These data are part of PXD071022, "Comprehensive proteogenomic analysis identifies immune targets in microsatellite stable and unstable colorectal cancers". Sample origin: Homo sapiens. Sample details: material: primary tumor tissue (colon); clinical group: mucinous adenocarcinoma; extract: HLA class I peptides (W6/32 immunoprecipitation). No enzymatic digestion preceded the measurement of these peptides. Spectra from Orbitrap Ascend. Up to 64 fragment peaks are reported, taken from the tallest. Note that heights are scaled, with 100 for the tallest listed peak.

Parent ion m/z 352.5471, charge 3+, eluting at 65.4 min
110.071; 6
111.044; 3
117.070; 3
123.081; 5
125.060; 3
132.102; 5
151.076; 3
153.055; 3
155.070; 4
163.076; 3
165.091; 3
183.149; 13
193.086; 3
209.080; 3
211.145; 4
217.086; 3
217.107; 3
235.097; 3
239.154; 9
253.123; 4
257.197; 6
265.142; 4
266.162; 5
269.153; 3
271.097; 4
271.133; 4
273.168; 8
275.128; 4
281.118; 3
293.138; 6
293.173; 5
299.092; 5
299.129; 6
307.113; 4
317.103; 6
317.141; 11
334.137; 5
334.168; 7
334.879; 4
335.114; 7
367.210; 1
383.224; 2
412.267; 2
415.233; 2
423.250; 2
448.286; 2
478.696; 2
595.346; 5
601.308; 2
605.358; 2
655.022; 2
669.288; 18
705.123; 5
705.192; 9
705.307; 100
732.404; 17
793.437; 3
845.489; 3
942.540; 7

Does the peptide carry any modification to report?
No modifications to list.

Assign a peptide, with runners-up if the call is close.
IPLHKFTSI (secure, 99%)

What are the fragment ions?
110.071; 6 [imm H]
111.044; 3 [n/a]
117.070; 3 [n/a]
123.081; 5 [n/a]
125.060; 3 [n/a]
132.102; 5 [y1]
151.076; 3 [n/a]
153.055; 3 [n/a]
155.070; 4 [n/a]
163.076; 3 [n/a]
165.091; 3 [n/a]
183.149; 13 [a2]
193.086; 3 [n/a]
209.080; 3 [n/a]
211.145; 4 [b2]
217.086; 3 [n/a]
217.107; 3 [n/a]
235.097; 3 [n/a]
239.154; 9 [n/a]
253.123; 4 [n/a]
257.197; 6 [n/a]
265.142; 4 [n/a]
266.162; 5 [n/a]
269.153; 3 [n/a]
271.097; 4 [n/a]
271.133; 4 [n/a]
273.168; 8 [n/a]
275.128; 4 [n/a]
281.118; 3 [n/a]
293.138; 6 [n/a]
293.173; 5 [n/a]
299.092; 5 [n/a]
299.129; 6 [n/a]
307.113; 4 [n/a]
317.103; 6 [n/a]
317.141; 11 [n/a]
334.137; 5 [n/a]
334.168; 7 [n/a]
334.879; 4 [n/a]
335.114; 7 [n/a]
367.210; 1 [n/a]
383.224; 2 [n/a]
412.267; 2 [n/a]
415.233; 2 [n/a]
423.250; 2 [y7^2]
448.286; 2 [n/a]
478.696; 2 [n/a]
595.346; 5 [y5]
601.308; 2 [n/a]
605.358; 2 [n/a]
655.022; 2 [n/a]
669.288; 18 [n/a]
705.123; 5 [n/a]
705.192; 9 [n/a]
705.307; 100 [n/a]
732.404; 17 [y6]
793.437; 3 [n/a]
845.489; 3 [y7]
942.540; 7 [y8]

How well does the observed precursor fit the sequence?
Compared with the calculated m/z (352.5464), the error amounts to +1.8 ppm.

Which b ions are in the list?
b2.

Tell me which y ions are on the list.
y1, y5, y6, y7 and y8.

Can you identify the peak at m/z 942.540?
At m/z 942.540 the ion is y8, which denotes the last 8 residues (PLHKFTSI), charge 1+.